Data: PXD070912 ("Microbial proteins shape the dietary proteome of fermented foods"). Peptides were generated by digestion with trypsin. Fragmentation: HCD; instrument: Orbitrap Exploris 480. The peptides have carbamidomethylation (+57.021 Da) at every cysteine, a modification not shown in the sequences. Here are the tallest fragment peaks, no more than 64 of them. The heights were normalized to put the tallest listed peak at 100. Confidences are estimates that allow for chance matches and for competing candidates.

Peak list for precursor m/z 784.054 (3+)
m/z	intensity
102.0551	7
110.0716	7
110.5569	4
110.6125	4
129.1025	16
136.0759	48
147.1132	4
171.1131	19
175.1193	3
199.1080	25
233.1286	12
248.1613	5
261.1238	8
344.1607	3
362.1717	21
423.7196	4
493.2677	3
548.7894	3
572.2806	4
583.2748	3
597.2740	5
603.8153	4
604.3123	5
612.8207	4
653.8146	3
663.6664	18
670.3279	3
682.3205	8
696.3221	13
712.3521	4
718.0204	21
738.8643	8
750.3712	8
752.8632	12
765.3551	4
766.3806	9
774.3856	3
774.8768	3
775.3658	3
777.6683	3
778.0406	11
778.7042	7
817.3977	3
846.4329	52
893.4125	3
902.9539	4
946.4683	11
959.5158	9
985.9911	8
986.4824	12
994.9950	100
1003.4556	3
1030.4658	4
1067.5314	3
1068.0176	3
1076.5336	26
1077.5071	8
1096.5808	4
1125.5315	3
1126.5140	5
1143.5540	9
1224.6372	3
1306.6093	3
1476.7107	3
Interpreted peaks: y1 at 147.1132, y2 at 248.1613, y5 at 493.2677, y8 at 846.4329, y8^2 at 423.7196, y9 at 959.5158, y10 at 1096.5808, y10^2 at 548.7894, y11 at 1224.6372, y11^2 at 612.8207, y13 at 1476.7107, y13^2 at 738.8643, y16^2 at 902.9539, y17^2 at 946.4683, y18^2 at 994.9950, y18^3 at 663.6664, y19^2 at 1076.5336, y19^3 at 718.0204, y20^3 at 750.3712, b2 at 199.1080, b3 at 362.1717, b10 at 1126.5140, b12^2 at 696.3221, b13^2 at 752.8632, y1-H2O at 129.1025, y11-H2O^2 at 603.8153, y11-NH3^2 at 604.3123, y18-H2O^2 at 985.9911, y18-NH3^2 at 986.4824, y19-NH3^2 at 1068.0176, b3-H2O at 344.1607, a2 at 171.1131, int. PY-CO at 233.1286, int. PY at 261.1238, immonium H at 110.0716, immonium Y at 136.0759
Sequences that fit:
#1 TPYPSTNIHDQHLPQQSSATK - 0.99
Modifications: none
Calculated monoisotopic mass: 2349.1349 Da
Matched intensity: 80%
Bond coverage: 13 of 20
Residues whose order the peaks leave open: T6-I8, H9-D10, P14-Q16, S17-A19